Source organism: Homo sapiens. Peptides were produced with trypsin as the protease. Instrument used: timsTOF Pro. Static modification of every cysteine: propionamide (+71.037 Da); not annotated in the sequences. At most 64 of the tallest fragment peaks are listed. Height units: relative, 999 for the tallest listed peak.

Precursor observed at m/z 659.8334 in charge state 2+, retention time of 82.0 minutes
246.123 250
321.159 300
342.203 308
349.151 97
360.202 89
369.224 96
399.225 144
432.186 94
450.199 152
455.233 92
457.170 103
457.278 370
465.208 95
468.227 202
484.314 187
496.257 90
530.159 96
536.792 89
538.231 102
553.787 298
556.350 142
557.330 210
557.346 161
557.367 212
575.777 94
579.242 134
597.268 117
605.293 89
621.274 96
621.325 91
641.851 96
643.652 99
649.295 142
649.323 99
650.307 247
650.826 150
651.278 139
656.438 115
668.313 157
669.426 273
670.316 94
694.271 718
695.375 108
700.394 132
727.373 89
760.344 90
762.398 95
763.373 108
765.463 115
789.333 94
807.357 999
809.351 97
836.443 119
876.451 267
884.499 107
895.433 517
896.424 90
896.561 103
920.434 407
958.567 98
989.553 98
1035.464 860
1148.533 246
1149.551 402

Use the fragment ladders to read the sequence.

The neutral mass of the precursor (m/z 659.8334, 2+) is 1317.652 Da.

From the C-terminus, the y series, with water plus one proton (19.018) as its origin:
y2 321.159: +302.141 = a gap that fits C(+71.04) + K (order open)
y3 450.199: +129.040 = E
y4 579.242: +129.043 = E
y5 694.271: +115.029 = D
y6 807.357: +113.086 = L/I
y7 920.434: +113.077 = L/I
y8 1035.464: +115.030 = D
y9 1148.533: +113.069 = L/I
Between the last y ion and the whole peptide (MH+): 170.13 = an unread stretch

Together the steps give {170.13}LDLLDEE{302.141}, with each open stretch written as its mass. Mass does not tell L from I, so L stands for either.

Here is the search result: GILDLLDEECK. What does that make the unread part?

GI weighs 170.106, for the gap of 170.13.
C[+71.0371]K weighs 302.141, for the gap of 302.141.
The whole peptide comes to 1317.649 Da, against 1317.652 measured.

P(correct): 0.99
What each peak is:
ion	m/z
y6	807.357
y8	1035.464
y5	694.271
y7	920.434
ILD internal	342.203
y2	321.159
y9	1148.533
y3	450.199
p-H2O^2	650.826
b4	399.225
y4	579.242
y3-H2O	432.186
y6-H2O	789.333